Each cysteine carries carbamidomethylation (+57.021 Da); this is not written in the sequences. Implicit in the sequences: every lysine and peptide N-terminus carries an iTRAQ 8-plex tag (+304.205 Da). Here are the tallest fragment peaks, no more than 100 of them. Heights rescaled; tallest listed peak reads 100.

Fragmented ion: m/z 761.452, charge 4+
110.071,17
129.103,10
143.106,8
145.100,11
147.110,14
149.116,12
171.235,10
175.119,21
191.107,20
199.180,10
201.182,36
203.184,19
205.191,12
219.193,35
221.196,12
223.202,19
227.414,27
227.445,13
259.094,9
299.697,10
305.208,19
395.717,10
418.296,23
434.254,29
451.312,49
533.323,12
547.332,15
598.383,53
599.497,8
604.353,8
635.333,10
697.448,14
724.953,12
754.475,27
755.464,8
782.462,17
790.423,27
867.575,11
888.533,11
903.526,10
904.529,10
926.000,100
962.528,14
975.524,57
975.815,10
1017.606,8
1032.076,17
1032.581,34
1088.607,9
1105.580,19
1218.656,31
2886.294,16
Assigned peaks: y2^2 at 299.70, b1 at 434.25, y1 at 451.31, b2 at 533.32, y2 at 598.38, y3 at 697.45, b7^2 at 724.95, y4 at 754.48, b8^2 at 782.46, b4 at 790.42, y5 at 867.58, b5 at 903.53, b5 isotope at 904.53, b11^2 at 926.00, b12^2 at 975.52, b13^2 at 1032.08, b13^2 isotope at 1032.58, b14^2 at 1088.61
Sequences that fit:
  EVQELLKDGDDVIIIGVFK | very high
Modified residues: only the fixed ones; Formula: C118[13C]21H232N31[15N]3O40; Precursor neutral mass: 3041.779 Da

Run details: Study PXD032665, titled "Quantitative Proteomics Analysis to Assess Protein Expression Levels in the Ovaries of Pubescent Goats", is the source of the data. In terms of species, the sample is from Capra hircus. Recorded for this sample: strain: Anhui white goat; material: ovary; itraq mix: prepubertal and pubertal ovaries. Proteins were cut into peptides with trypsin. Spectrometer: Q Exactive HF.